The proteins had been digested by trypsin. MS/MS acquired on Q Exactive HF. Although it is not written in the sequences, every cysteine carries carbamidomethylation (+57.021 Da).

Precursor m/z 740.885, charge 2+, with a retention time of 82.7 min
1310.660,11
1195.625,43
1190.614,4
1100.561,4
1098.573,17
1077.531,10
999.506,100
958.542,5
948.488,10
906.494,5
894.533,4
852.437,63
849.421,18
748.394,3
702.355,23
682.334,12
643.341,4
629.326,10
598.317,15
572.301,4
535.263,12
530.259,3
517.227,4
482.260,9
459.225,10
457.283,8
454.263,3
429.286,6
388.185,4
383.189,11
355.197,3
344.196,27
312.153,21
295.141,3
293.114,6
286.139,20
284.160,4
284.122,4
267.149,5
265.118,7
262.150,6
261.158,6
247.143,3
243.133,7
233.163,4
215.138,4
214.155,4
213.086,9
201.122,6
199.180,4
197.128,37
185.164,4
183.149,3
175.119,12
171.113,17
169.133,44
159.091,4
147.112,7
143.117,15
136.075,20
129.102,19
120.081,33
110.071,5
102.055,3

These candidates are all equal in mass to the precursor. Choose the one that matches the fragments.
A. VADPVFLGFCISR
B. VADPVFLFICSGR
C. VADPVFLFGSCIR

Option: A; peptide: VADPVFLGFCISR.

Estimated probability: 99%
Interpreted peaks:
175.119  y1
262.150  y2
535.263  y4
682.334  y5
852.437  y7
999.506  y8
1098.573  y9
1195.625  y10
598.317  y10(2+)
1310.660  y11
171.113  b2
286.139  b3
383.189  b4
482.260  b5
629.326  b6
143.117  a2
355.197  a4
454.263  a5
169.133  int. PV-CO
197.128  int. PV
201.122  int. IS
213.086  int. DP
233.163  int. FL-CO
247.143  int. VF
261.158  int. FL
284.122  int. ADP
312.153  int. DPV
344.196  int. PVF
457.283  int. PVFL
459.225  int. DPVF
120.081  F immonium